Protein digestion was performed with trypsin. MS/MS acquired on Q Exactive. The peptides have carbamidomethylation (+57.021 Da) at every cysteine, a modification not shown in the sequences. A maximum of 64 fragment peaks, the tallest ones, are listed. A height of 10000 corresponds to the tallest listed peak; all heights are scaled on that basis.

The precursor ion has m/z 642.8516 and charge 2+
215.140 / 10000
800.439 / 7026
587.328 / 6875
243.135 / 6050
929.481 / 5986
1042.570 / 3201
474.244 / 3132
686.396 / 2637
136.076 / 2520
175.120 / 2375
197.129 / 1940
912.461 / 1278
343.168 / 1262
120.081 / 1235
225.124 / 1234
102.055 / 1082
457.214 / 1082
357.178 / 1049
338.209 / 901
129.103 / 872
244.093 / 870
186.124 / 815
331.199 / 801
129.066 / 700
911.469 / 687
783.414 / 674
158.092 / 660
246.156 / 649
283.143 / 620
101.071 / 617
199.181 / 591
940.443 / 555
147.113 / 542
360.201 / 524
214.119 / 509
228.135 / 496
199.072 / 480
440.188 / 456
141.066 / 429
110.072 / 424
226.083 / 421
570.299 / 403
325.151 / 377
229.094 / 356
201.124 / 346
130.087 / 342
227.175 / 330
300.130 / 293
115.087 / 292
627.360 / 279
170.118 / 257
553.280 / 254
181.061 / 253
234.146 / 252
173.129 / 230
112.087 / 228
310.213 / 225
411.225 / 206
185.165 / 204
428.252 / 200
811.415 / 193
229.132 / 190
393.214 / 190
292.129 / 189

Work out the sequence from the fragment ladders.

With a charge of 2+, the precursor at m/z 642.8516 amounts to 1283.689 Da as a neutral molecule.

y ions read from the C-terminal end; the starting point is water plus a proton (19.018):
y1 175.120: +156.102 = R
y2 246.156: +71.036 = A
y3 360.201: +114.045 = N
y4 474.244: +114.043 = N
y5 587.328: +113.084 = L/I
y6 686.396: +99.068 = V
y7 800.439: +114.043 = N
y8 929.481: +129.042 = E
y9 1042.570: +113.089 = L/I
Going from the last y ion to the whole peptide (MH+): 242.13 = a gap that fits E + L/I, or K + N (order open)

Combined: [gap 242.13]LENVLNNAR. These steps give only the mass of each gap. Mass does not tell L from I, so L stands for either.

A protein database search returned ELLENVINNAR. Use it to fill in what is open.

- EL: calculated 242.127, observed 242.13
Whole peptide: calculated 1283.683 Da, measured 1283.689.

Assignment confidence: firm
Annotation: a1 at 102.055; imm(R-17) at 112.087; y1-17 at 158.092; y1 at 175.120; internal NV-28 at 186.124; internal LL-28 at 199.181; internal NV at 214.119; a2 at 215.140; b2-18 at 225.124; internal EN-18 at 226.083; internal LL at 227.175; internal IN at 228.135; internal NN at 229.094; y2-17 at 229.132; b2 at 243.135; internal EN at 244.093; y2 at 246.156; internal NNA at 300.130; b3-18 at 338.209; internal LEN at 357.178; y3 at 360.201; y4-17 at 457.214; y4 at 474.244; y5-17 at 570.299; y5 at 587.328; y6 at 686.396; y7-17 at 783.414; y7 at 800.439; y8-18 at 911.469; y8-17 at 912.461; y8 at 929.481; y9 at 1042.570